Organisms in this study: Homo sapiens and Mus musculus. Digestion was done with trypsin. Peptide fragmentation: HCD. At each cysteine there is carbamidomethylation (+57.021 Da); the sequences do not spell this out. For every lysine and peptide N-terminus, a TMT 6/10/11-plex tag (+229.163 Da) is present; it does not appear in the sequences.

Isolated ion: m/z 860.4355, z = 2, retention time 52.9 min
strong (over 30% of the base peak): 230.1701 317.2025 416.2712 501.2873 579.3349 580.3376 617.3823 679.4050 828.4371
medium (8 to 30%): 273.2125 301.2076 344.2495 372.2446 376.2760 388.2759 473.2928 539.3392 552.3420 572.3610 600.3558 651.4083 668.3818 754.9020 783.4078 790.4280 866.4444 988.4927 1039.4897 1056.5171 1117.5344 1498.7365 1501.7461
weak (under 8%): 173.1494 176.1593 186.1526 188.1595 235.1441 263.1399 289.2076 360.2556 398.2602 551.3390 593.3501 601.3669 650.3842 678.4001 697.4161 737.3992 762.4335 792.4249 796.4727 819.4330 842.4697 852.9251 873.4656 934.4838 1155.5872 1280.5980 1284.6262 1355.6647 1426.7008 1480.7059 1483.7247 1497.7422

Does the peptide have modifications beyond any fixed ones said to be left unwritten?
Yes, as follows: oxidation to kynurenine on W5 and oxidation on M6.

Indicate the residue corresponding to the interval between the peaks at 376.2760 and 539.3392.
The separation is 163.0632, consistent with tyrosine (Y) at residue mass 163.0633.

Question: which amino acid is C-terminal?
K (lysine).

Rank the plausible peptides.
AAEVW[Trp->Kynurenin]M[Oxidation]DEYK (0.90)

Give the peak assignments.
230.1701 [whole tag], 273.2125 [a1], 301.2076 [b1], 344.2495 [a2], 372.2446 [b2], 376.2760 [y1], 473.2928 [a3], 501.2873 [b3], 539.3392 [y2], 572.3610 [a4], 600.3558 [b4], 668.3818 [y3], 762.4335 [a5], 783.4078 [y4], 790.4280 [b5], 828.4371 [precursor-CH4SO^2], 866.4444 [y5-CH4SO], 873.4656 [b6-CH4SO], 988.4927 [b7-CH4SO], 1056.5171 [y6-CH4SO], 1117.5344 [b8-CH4SO], 1155.5872 [y7-CH4SO], 1280.5980 [b9-CH4SO], 1284.6262 [y8-CH4SO], 1355.6647 [y9-CH4SO]